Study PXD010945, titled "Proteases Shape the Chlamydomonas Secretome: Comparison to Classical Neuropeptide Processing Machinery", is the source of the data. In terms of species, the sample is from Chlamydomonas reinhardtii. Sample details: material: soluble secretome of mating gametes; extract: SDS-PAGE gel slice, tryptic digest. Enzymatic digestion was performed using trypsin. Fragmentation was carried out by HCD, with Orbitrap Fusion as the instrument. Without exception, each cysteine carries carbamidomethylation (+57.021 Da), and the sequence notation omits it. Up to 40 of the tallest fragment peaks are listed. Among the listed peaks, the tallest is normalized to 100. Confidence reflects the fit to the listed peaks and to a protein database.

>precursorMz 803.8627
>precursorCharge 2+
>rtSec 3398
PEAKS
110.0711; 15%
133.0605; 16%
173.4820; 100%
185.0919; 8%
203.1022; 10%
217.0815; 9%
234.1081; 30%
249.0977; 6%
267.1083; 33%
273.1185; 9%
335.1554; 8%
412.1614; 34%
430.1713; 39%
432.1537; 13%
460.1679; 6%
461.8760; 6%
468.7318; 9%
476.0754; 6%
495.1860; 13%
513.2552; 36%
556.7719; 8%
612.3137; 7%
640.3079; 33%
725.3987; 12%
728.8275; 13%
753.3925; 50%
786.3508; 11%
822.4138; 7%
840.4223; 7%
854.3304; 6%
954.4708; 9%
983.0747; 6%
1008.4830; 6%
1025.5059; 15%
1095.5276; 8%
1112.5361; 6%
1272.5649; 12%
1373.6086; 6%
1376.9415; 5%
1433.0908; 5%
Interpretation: HEYPIISNASCTTN (very strong)
Theoretical neutral mass: 1605.7093 Da
Precursor mass error: +0.9 ppm
Intensity explained: 74%
Species: Chlamydomonas reinhardtii
Precursor neutral mass: 1605.711 Da
Termini: one end was not made by the enzyme
Stretches of unproven order: H1-E2, P4-I5
Fragment annotation: y(1) 133.0605, y(2) 234.1081, y(3) 335.1554, y(4) 495.1860, y(8) 854.3304, b(2) 267.1083, b(3) 430.1713, b(5) 640.3079, b(6) 753.3925, b(7) 840.4223, b(8) 954.4708, b(9) 1025.5059, b(9)^2+ 513.2552, b(10) 1112.5361, b(10)^2+ 556.7719, b(11) 1272.5649, b(12) 1373.6086, y(2)-NH3 217.0815, b(2)-H2O 249.0977, b(3)-H2O 412.1614, b(7)-H2O 822.4138, b(8)-H2O^2+ 468.7318, b(9)-NH3 1008.4830, b(13)-H2O^2+ 728.8275, a(5) 612.3137, a(6) 725.3987, int(TT-H2O) 185.0919, int(TT) 203.1022, int(SNA) 273.1185, immonium H 110.0711